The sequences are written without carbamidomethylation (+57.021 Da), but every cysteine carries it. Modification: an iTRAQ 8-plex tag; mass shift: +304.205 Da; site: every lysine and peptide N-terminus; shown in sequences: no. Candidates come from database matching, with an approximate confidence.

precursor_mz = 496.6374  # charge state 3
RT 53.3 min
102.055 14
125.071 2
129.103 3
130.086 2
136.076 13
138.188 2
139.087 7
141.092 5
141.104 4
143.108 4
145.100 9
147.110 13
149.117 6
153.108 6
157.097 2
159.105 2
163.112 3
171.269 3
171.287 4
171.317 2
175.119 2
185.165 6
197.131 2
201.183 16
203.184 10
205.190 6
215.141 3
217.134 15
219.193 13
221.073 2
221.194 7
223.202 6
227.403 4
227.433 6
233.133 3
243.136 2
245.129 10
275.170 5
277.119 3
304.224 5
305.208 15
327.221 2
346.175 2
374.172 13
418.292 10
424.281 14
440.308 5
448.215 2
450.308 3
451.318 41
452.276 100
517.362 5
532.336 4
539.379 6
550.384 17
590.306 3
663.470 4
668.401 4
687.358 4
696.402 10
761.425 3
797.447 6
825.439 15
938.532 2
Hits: {"FPFEIVK": "about even, 50%", "FPFELVK": "about even, 50%"}
Measured neutral mass: 1486.890 Da
Fragment ions (top candidate): 102.055 E immonium | 217.134 internal PF-CO | 243.136 internal EI | 245.129 internal PF | 277.119 internal FE | 374.172 internal PFE | 424.281 a1 | 451.318 y1 | 452.276 b1 | 550.384 y2 | 663.470 y3 | 668.401 a3 | 696.402 b3 | 797.447 a4 | 825.439 b4 | 938.532 b5

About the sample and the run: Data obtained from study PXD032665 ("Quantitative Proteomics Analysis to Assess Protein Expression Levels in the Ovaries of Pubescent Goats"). The analysed material came from Capra hircus. The sample: strain: Anhui white goat; material: ovary; itraq mix: prepubertal and pubertal ovaries. Proteins were digested with trypsin. Mass spectrometer used: Q Exactive HF.